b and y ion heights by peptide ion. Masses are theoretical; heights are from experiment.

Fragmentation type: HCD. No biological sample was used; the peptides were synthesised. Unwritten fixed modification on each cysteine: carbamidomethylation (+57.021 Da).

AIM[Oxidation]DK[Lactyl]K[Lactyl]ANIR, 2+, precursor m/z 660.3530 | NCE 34
175.1190 / 10000 y1;
185.1284 / 3440 b2;
288.2030 / 2111 y2;
332.1638 / 1362 b3;
402.2459 / 3215 y3;
437.2613 / 746 y6++;
447.1908 / 710 b4;
473.2831 / 6528 y4;
568.2924 / 1868 y8++;
647.3069 / 401 b5;
673.3992 / 8340 y5;
847.4230 / 470 b6;
873.5153 / 4817 y6;
988.5422 / 9375 y7;
1135.5776 / 3289 y8

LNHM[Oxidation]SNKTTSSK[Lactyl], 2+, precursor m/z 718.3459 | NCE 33
110.0706 / 4092 Imm-H;
219.1339 / 8574 y1;
228.1343 / 889 b2;
471.7267 / 9600 b8++;
522.2505 / 2598 b9++;
536.2530 / 10000 y9++;
723.3883 / 187 y6;
942.4462 / 3745 b8;
1043.4939 / 1693 b9;
1071.4987 / 1700 y9;
1217.5579 / 232 b11

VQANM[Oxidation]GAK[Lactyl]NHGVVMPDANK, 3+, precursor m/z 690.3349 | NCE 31
147.1128 / 672 y1;
228.1343 / 919 b2;
261.1557 / 258 y2;
299.1714 / 243 b3;
332.1928 / 246 y3;
413.2143 / 84 b4;
447.2198 / 123 y4;
544.2725 / 657 y5;
560.2497 / 51 b5;
570.2667 / 21 b10++;
591.2902 / 144 y11++;
675.3130 / 266 y6;
691.3483 / 10000 y12++;
726.8668 / 48 y13++;
755.3776 / 475 y14++;
763.3661 / 18 b14++;
774.3815 / 163 y7;
811.8925 / 15 b15++;
828.8953 / 77 y15++;
885.9167 / 69 y16++;
888.4244 / 24 b8;
921.4353 / 213 y17++;
930.4713 / 153 y9;
961.9460 / 16 b18++;
1002.4673 / 15 b9;
1067.5303 / 98 y10;
1181.5731 / 45 y11;
1295.6161 / 17 b12;
1381.6892 / 66 y12;
1509.7478 / 12 y14

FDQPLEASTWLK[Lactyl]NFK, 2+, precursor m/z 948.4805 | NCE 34
147.1128 / 2632 y1;
263.1026 / 6782 b2;
294.1812 / 3718 y2;
391.1612 / 5801 b3;
408.2242 / 8101 y3;
488.2140 / 776 b4;
601.2980 / 470 b5;
608.3402 / 10000 y4;
721.4243 / 7305 y5;
753.4036 / 859 y12++;
801.3777 / 445 b7;
907.5036 / 4902 y6;
1008.5513 / 3423 y7;
1095.5834 / 7622 y8;
1166.6205 / 7598 y9;
1295.6631 / 5430 y10;
1408.7471 / 2754 y11;
1505.7998 / 6699 y12

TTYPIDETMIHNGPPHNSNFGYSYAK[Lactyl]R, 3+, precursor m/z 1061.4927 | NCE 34
175.1190 / 10000 y1;
203.1026 / 6118 b2;
446.2722 / 1843 y3;
696.3675 / 3040 y5;
758.3524 / 1871 y12++;
855.4052 / 4080 y14++;
883.9159 / 1805 y15++;
916.4523 / 6792 y7;
940.9374 / 4001 y16++;
1009.4668 / 8379 y17++;
1063.5208 / 5068 y8;
1066.0088 / 2318 y18++;
1131.5291 / 1578 y19++;
1165.5446 / 4456 b10;
1177.5636 / 5112 y9;
1182.0530 / 2688 y20++;
1246.5742 / 2306 y21++;
1264.5957 / 9932 y10;
1304.0876 / 4292 y22++;
1360.6298 / 2646 y23++;
1378.6385 / 8496 y11;
1409.1561 / 6743 y24++;
1490.6877 / 4763 y25++;
1515.6975 / 2905 y12;
1612.7502 / 3513 y13;
1709.8031 / 6333 y14;
1766.8245 / 4280 y15;
1880.8674 / 3618 y16